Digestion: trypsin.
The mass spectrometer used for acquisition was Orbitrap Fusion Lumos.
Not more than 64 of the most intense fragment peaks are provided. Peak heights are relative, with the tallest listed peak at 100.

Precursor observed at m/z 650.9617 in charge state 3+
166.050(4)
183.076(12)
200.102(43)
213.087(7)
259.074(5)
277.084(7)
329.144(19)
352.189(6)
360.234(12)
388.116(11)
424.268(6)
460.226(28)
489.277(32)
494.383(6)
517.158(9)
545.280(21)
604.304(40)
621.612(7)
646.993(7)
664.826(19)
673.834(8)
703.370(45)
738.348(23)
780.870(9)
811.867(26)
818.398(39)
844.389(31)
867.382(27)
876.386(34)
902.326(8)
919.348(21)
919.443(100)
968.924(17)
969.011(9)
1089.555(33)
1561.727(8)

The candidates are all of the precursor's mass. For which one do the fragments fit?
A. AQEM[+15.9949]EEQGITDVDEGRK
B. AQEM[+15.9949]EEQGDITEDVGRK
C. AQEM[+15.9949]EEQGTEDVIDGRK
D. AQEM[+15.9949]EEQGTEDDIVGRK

The peptide is AQEM[+15.9949]EEQGITDVDEGRK (A). Match counts for b and y ions: 17 for A, 12 for B, 10 for C and 10 for D.

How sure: 0.99
What each peak is:
b2-NH3	183.08
b2	200.10
internal EM[+15.9949]-H2O	259.07
internal EM[+15.9949]	277.08
b3	329.14
y6²⁺	352.19
y3	360.23
y8²⁺	460.23
y4	489.28
y10²⁺	545.28
y5	604.30
y12-H2O²⁺	664.83
y12²⁺	673.83
y6	703.37
y13²⁺	738.35
y14²⁺	811.87
y7	818.40
y15-CH4SO²⁺	844.39
y15-H2O²⁺	867.38
y15²⁺	876.39
b8	919.35
y8	919.44
y10	1089.56